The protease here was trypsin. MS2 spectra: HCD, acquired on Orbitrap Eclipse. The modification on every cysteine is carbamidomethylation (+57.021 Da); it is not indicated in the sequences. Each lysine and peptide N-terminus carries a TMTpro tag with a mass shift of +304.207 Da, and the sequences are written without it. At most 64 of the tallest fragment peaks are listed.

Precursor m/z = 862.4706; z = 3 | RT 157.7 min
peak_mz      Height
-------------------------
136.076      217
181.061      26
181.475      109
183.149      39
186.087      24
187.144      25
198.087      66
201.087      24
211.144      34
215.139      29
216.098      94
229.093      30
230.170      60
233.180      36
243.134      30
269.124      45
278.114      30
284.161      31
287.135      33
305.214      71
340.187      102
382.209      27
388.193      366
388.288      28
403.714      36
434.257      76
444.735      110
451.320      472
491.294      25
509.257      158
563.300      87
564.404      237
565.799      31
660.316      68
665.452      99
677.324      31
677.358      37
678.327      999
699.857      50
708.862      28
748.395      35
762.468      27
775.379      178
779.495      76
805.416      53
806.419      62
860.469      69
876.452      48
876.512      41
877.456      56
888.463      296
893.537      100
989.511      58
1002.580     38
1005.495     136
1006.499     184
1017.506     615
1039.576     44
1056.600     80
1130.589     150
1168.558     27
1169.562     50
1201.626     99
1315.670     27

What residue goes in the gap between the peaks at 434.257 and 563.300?
The step is 129.043; glutamate (E) has residue mass 129.043 and matches it.

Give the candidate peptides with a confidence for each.
EEDPLELANTLYNNTIK
Reliability: 99%
Competing matches: nothing close

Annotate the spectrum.
451.320: y1 +K
564.404: y2 +I
665.452: y3 +T
779.495: y4 +N
893.537: y5 +N
1056.600: y6 +Y
434.257: b1 +E
563.300: b2 +E
678.327: b3 +D
775.379: b4 +P
888.463: b5 +L
1017.506: b6 +E
1130.589: b7 +L
1201.626: b8 +A
1315.670: b9 +N
762.468: y4-NH3
876.512: y5-NH3
1039.576: y6-NH3
660.316: b3-H2O
860.469: a5
989.511: a6
183.149: internal PL-CO
186.087: internal AN
187.144: internal TL-CO
198.087: internal NT-H2O
211.144: internal PL
215.139: internal TL
216.098: internal NT
229.093: internal NN
243.134: internal LE
269.124: internal ANT-H2O
278.114: internal YN
287.135: internal ANT
340.187: internal PLE
136.076: immonium Y
305.214: tag ion

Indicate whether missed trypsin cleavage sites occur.
It has none.